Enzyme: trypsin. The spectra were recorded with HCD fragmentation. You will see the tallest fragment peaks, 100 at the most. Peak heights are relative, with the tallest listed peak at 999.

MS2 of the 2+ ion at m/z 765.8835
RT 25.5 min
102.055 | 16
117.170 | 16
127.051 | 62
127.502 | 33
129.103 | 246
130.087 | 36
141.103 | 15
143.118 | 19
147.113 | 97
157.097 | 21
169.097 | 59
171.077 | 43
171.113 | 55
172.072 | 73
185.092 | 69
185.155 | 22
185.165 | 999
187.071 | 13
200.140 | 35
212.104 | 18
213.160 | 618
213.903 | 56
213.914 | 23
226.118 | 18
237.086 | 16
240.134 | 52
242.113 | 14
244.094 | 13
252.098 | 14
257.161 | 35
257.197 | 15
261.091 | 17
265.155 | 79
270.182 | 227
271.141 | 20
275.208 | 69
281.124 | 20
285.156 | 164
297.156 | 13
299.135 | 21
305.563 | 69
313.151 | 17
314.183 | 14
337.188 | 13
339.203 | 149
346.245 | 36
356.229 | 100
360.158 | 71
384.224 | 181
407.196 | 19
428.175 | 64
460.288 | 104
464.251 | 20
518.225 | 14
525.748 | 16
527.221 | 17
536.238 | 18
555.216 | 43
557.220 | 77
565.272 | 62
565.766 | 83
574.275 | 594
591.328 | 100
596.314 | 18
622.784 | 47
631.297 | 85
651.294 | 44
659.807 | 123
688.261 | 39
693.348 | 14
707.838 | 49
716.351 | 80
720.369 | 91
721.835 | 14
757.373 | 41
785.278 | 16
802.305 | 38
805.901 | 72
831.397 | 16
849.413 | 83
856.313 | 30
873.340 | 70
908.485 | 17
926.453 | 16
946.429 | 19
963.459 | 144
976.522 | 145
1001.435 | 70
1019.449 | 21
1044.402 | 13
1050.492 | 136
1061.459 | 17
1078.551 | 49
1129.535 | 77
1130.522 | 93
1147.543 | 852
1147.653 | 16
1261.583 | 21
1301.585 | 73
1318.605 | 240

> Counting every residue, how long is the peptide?
Residue count: 14.

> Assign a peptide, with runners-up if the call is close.
* VLGNPSNEEMNAKK, 0.99

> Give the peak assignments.
102.055 (imm(E)), 129.103 (y1-18), 130.087 (y1-17), 143.118 (internal LG-28), 147.113 (y1), 157.097 (internal PS-28), 171.113 (internal LG), 172.072 (internal GN), 185.092 (internal PS), 185.165 (a2), 200.140 (internal AK), 212.104 (internal NP), 213.160 (b2), 244.094 (internal NE), 257.197 (y2-18), 261.091 (internal EM), 270.182 (b3), 275.208 (y2), 281.124 (internal NPS-18), 285.156 (internal LGN), 299.135 (internal NPS), 314.183 (internal NAK), 346.245 (y3), 356.229 (a4), 384.224 (b4), 428.175 (internal PSNE), 460.288 (y4), 464.251 (b5-17), 525.748 (y9^2+), 557.220 (internal PSNEE), 565.272 (y10-18^2+), 565.766 (y10-17^2+), 574.275 (y10^2+), 591.328 (y5), 622.784 (y11-17^2+), 631.297 (y11^2+), 651.294 (y12-17^2+), 659.807 (y12^2+), 688.261 (internal PSNEEM), 707.838 (y13-17^2+), 716.351 (y13^2+), 720.369 (y6), 757.373 (precursor-17^2+), 831.397 (y7-18), 849.413 (y7), 946.429 (y8-17), 963.459 (y8), 1050.492 (y9), 1129.535 (y10-18), 1130.522 (y10-17), 1147.543 (y10), 1261.583 (y11), 1301.585 (y12-17), 1318.605 (y12)

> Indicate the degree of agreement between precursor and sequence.
Computed m/z 765.8827, giving +1.1 ppm error.